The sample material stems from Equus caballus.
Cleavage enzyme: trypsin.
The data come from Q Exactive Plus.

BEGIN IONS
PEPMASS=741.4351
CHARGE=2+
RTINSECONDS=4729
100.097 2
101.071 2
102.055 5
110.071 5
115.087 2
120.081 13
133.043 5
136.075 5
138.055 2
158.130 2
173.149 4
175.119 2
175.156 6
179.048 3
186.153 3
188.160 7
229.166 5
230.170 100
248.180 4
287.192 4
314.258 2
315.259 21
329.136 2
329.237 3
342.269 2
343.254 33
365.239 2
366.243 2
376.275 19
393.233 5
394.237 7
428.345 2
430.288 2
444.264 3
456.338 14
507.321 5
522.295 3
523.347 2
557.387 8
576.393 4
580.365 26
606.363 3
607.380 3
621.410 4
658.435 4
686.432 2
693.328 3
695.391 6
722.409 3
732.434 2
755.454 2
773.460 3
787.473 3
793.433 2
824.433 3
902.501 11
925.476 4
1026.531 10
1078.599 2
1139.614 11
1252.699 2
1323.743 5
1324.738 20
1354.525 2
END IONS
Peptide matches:
* [+229.1629]-IITTEDGFK[+229.1629]	99%
Molecular formula: C62[13C]8H114N12[15N]2O20
Bond coverage: 8 of 8
Cleavage: one end was not made by the enzyme
Order taken from the database: none
Fragment assignments:
  102.055 E immonium
  120.081 F immonium
  230.170 tag ion
  315.259 a1
  343.254 b1
  376.275 y1
  428.345 a2
  456.338 b2
  523.347 y2
  557.387 b3
  580.365 y3
  658.435 b4
  695.391 y4
  732.434 precursor-H2O(2+)
  787.473 b5
  824.433 y5
  902.501 b6
  925.476 y6
  1026.531 y7
  1139.614 y8